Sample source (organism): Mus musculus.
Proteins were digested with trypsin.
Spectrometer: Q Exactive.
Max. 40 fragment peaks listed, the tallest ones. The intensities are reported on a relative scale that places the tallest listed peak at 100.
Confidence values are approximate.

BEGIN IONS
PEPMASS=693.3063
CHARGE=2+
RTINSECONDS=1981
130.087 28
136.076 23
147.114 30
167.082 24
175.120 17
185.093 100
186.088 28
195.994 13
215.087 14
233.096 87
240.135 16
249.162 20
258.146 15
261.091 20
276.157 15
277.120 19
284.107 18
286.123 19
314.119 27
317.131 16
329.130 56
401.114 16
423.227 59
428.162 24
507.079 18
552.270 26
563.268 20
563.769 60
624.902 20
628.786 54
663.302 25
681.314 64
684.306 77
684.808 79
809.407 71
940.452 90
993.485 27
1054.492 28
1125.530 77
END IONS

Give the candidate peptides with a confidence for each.
EMANMKEEFEK
Certainty: very strong

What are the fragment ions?
ion	m/z
y7+	940.45
a2+	233.10
precursor-H2O++ iso1	684.81
precursor-H2O++	684.31
y9+	1125.53
y6+	809.41
y5+	681.31
y3+	423.23
y10++	628.79
y1+	147.11
y8+	1054.49
AN internal	186.09
y1-NH3+	130.09
b3-H2O+	314.12
y4+	552.27
y5-H2O+	663.30
b4-H2O+	428.16
y9++	563.27
b2+	261.09
EF internal	277.12
MAN internal	317.13
y2+	276.16
y2-H2O+	258.15

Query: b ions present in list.
b2.

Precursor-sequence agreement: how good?
Calculation gives m/z 693.3074, hence an error of -1.6 ppm.